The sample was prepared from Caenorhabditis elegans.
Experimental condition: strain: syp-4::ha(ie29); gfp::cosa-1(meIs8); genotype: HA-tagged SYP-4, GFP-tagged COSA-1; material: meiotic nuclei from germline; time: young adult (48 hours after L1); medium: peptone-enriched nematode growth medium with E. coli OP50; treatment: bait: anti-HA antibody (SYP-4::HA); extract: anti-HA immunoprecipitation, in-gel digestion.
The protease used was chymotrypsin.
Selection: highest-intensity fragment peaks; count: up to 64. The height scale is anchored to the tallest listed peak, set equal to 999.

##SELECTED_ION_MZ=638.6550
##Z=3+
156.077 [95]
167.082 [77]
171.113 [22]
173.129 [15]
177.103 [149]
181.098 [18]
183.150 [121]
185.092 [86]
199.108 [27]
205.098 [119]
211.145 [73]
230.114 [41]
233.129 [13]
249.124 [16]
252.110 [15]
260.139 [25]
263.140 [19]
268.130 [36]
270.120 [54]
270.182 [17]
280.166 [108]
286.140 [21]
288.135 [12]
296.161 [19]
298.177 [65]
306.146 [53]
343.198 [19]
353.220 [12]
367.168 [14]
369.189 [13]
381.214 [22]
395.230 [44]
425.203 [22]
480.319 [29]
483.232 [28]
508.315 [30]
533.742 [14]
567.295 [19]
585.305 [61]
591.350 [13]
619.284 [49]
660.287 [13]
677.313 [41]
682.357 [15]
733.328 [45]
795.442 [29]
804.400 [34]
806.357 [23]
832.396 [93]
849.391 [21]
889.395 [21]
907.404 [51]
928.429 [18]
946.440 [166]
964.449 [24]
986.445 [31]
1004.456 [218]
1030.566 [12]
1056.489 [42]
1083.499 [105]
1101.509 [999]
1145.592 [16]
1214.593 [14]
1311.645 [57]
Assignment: GFTPSLPIPPTEGHNVNH (secure)
Chemical formula: C86H128N24O26; Error: +0.0 ppm; Organism: Caenorhabditis elegans; Measured neutral mass: 1912.943 Da; Residues the ladder does not order: G1-F2, P4-L6, G13-H14
Identified fragments:
1101.509 y10
1004.456 y9
177.103 a2
183.150 LP-CO internal
205.098 b2
280.166 PSL-H2O internal
1083.499 y10-H2O
156.077 y1
185.092 PS internal
167.082 PS-H2O internal
211.145 LP internal
298.177 PSL internal
585.305 b6-H2O
1311.645 y12
270.120 y2
306.146 b3
907.404 y8
619.284 PPTEGH internal
395.230 PSLP internal
677.313 y6
268.130 TPS-H2O internal
986.445 y9-H2O
508.315 PSLPI internal
795.442 b8-H2O
483.232 y4
199.108 TP internal
806.357 y7
171.113 TP-CO internal
425.203 PPTE internal
889.395 y8-H2O
286.140 TPS internal
296.161 PPT internal
181.098 TP-H2O internal
249.124 FT internal
682.357 b7-H2O
252.110 y2-H2O
1214.593 y11
660.287 y6-NH3
369.189 y3
288.135 b3-H2O